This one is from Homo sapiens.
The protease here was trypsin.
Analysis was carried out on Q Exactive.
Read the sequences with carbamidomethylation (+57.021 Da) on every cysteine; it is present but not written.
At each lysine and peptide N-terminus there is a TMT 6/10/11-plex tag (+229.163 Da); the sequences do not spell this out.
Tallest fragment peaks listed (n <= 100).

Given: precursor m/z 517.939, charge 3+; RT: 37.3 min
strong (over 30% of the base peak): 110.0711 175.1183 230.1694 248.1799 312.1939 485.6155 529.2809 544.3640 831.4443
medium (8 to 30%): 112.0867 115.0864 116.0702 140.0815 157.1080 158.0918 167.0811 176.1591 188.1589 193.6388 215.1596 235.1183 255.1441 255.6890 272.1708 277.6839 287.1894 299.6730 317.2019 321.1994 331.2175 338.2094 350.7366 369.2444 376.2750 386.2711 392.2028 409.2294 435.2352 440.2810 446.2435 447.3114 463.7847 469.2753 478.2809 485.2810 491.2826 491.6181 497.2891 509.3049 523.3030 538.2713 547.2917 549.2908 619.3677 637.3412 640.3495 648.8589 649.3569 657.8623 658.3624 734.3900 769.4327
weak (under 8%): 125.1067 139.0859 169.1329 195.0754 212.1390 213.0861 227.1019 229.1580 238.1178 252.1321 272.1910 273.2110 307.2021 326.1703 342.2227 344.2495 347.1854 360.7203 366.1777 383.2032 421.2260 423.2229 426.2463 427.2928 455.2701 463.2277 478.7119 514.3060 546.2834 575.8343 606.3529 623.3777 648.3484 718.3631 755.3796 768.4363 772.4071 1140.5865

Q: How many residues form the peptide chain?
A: Its length is 11 residues.

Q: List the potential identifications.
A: RAPS[+79.9663]PPVEHPR
Posterior probability: 0.99

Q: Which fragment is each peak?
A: tag ion at 230.1694, b4-H3PO4²⁺ at 312.1939, immonium H at 110.0711, y1 at 175.1183, y7 at 831.4443, precursor-H3PO4³⁺+i at 485.6155, y6 at 734.3900, b2-NH3 at 440.2810, b1²⁺ at 193.6388, immonium R-NH3 at 112.0867, b3²⁺ at 277.6839, precursor-H3PO4³⁺ at 485.2810, y3 at 409.2294, y2-NH3 at 255.1441, y2 at 272.1708, y1-NH3 at 158.0918, b8-H3PO4²⁺ at 523.3030, b1 at 386.2711, y1-H2O at 157.1080, y3-NH3 at 392.2028, y5 at 637.3412, y4 at 538.2713, int PVE at 326.1703, b4-H3PO4 at 623.3777, int PVEH at 463.2277, b5-H3PO4²⁺ at 360.7203, int PPVE at 423.2229, int VEH at 366.1777, b2²⁺ at 229.1580

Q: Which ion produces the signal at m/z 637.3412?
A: The signal at m/z 637.3412 corresponds to y5, namely the last 5 residues (VEHPR), charge 1+.